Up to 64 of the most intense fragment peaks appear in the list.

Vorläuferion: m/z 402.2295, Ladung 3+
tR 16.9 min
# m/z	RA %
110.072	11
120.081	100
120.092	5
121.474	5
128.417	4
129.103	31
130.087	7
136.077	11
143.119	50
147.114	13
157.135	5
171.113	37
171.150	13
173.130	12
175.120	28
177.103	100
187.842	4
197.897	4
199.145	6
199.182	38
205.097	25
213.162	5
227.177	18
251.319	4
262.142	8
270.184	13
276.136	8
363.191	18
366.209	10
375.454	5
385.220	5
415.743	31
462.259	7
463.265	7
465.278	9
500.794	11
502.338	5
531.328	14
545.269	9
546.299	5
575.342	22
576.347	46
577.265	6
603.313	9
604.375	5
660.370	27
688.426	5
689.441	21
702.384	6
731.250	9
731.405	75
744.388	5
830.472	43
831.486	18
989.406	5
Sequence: GFAVVAEEVRK [99%]
Modified residues: none; Matched intensity: 62%; Cleavages seen: 7 of 10; Organism: Acididesulfobacillus acetoxydans; Measured neutral mass: 1203.667 Da
Assignments: 147.114 y1, 531.328 y4, 660.370 y5, 731.405 y6, 366.209 y6++, 830.472 y7, 415.743 y7++, 465.278 y8++, 500.794 y9++, 205.097 b2, 276.136 b3, 129.103 y1-H2O, 130.087 y1-NH3, 177.103 a2, 143.119 int. AV-CO, 171.113 int. AV, 171.150 int. VV-CO, 199.145 int. VV, 270.184 int. AVV, 385.220 int. EVR, 120.081 imm(F)

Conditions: Origin (species): Acididesulfobacillus acetoxydans. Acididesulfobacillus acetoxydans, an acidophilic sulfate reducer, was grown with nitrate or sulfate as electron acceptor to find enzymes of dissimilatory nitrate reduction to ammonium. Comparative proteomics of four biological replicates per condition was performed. The sample: strain: DSM 29876; material: cells; medium: anoxic basal medium with glycerol and yeast extract; time: mid-exponential phase; treatment: nitrate as electron acceptor (20 mM nitrate). enzyme=trypsin. The instrument in this experiment was Orbitrap Exploris 480; ions were fragmented by HCD.